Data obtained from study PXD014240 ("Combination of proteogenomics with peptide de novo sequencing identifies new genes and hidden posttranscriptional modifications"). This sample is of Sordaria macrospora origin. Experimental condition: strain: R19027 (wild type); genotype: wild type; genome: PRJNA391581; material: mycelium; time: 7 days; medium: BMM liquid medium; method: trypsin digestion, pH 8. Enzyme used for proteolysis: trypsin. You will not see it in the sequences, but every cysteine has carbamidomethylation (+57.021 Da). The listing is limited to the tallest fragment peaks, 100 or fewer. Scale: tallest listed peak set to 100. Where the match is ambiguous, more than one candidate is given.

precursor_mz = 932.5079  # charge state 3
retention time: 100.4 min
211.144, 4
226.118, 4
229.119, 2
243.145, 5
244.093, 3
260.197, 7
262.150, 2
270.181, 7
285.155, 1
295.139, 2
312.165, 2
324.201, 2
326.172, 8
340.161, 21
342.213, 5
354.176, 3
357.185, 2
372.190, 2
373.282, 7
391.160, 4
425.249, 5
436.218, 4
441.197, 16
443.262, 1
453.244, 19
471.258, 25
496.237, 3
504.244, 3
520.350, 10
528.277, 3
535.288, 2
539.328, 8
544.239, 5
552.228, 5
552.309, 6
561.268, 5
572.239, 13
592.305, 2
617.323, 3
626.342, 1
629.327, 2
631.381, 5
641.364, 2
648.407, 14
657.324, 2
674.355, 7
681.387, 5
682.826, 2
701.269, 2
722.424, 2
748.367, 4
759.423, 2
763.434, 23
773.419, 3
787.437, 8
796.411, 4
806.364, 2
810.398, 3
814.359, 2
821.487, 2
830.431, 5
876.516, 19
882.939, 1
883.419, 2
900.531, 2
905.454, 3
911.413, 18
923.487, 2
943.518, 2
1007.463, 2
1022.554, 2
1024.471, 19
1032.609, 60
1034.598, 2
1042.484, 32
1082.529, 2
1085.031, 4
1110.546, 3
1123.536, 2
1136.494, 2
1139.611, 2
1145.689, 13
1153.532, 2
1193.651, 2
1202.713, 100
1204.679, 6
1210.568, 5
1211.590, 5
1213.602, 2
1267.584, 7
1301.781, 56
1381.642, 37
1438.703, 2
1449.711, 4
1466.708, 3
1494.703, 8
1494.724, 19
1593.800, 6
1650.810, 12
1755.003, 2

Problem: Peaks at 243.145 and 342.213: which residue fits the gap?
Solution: gap=99.068; residue=valine (V); residue mass=99.068

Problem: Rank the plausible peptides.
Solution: GGKVEPIDDMPAGNIVGLVGIDQFLLK
P(correct): 98%
Runners-up: n/a

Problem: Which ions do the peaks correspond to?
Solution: {"211.144": "internal PI", "226.118": "b3-NH3", "229.119": "internal VE", "243.145": "b3", "244.093": "internal DQ", "260.197": "y2", "270.181": "internal IVG", "285.155": "internal GNI", "324.201": "b4-H2O", "326.172": "internal VEP", "340.161": "internal PAGN", "342.213": "b4", "373.282": "y3", "391.160": "internal DQF", "441.197": "internal PIDD", "443.262": "a5", "453.244": "b5-H2O", "471.258": "b5", "504.244": "internal IDQF", "520.350": "y4", "561.268": "b11-H2O²⁺", "572.239": "internal PIDDM", "631.381": "y5-NH3", "648.407": "y5", "681.387": "b7", "763.434": "y6", "796.411": "b8", "876.516": "y7", "1024.471": "b10-H2O", "1032.609": "y9", "1042.484": "b10", "1145.689": "y10", "1202.713": "y11", "1210.568": "b12", "1267.584": "b13", "1301.781": "y12", "1381.642": "b14", "1494.724": "b15", "1593.800": "b16", "1650.810": "b17"}

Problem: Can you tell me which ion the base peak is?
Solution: The ion at m/z 1202.713 is y11, corresponding to the last 11 residues (GLVGIDQFLLK), charge 1+.